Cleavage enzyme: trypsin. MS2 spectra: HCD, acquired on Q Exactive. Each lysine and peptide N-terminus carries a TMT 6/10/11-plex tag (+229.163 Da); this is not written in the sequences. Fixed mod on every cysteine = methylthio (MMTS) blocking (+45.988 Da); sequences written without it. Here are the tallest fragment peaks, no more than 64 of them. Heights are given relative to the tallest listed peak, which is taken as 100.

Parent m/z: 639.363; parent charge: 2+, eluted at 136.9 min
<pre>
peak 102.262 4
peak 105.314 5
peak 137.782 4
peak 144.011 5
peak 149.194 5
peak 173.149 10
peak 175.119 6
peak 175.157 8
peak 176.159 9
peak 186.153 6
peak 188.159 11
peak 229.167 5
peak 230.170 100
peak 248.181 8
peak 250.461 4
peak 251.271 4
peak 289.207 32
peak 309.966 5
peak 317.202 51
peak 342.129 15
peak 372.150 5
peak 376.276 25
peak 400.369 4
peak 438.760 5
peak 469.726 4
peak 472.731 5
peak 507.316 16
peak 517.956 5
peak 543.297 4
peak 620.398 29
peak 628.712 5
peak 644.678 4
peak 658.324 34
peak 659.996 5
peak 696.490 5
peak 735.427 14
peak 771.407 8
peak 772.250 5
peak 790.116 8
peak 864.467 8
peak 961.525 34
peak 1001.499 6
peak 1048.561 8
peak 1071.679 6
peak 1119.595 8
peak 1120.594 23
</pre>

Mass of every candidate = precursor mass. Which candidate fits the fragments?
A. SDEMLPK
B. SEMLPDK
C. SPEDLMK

It's C: SPEDLMK.

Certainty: very high, 99%
Explained peaks: 376.276 is y(1)+, 507.316 is y(2)+, 620.398 is y(3)+, 735.427 is y(4)+, 864.467 is y(5)+, 961.525 is y(6)+, 317.202 is b(1)+, 543.297 is b(3)+, 658.324 is b(4)+, 771.407 is b(5)+, 289.207 is a(1)+, 342.129 is int PED, 230.170 is tag ion